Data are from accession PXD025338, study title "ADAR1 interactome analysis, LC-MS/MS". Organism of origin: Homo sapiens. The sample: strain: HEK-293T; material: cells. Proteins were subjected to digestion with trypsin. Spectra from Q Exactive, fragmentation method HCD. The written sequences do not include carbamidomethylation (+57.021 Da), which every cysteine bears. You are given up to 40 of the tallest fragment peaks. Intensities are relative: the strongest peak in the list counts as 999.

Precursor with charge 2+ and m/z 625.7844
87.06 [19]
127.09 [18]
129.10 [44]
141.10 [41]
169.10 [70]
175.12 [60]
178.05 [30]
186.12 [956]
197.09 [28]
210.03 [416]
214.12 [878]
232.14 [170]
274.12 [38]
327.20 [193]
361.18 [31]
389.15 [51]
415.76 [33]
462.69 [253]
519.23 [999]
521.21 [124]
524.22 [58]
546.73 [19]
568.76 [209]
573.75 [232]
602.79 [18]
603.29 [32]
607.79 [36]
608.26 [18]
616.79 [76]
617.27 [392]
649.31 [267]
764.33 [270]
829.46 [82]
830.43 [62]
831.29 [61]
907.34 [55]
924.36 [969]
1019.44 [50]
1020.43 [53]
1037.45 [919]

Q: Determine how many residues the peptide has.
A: It contains 10 residues.

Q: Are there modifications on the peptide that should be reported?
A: None.

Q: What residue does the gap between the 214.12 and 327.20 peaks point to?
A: Gap: 113.08 | Match: leucine or isoleucine (L/I) | Residue mass: 113.08

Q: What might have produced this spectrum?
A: NVICDKCEGR (prob. 99%)

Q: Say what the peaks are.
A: a1+ = 87.06, y1+ = 175.12, a2+ = 186.12, b2-NH3+ = 197.09, b2+ = 214.12, y2+ = 232.14, int(IC) = 274.12, b3+ = 327.20, y3+ = 361.18, int(ICD) = 389.15, y7++ = 462.69, y8++ = 519.23, y4+ = 521.21, y9++ = 568.76, prec-NH3++ = 617.27, y5+ = 649.31, y6+ = 764.33, y7-NH3+ = 907.34, y7+ = 924.36, b8+ = 1019.44, y8-NH3+ = 1020.43, y8+ = 1037.45

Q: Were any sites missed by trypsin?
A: No cut occurred after K6, so the count is 1.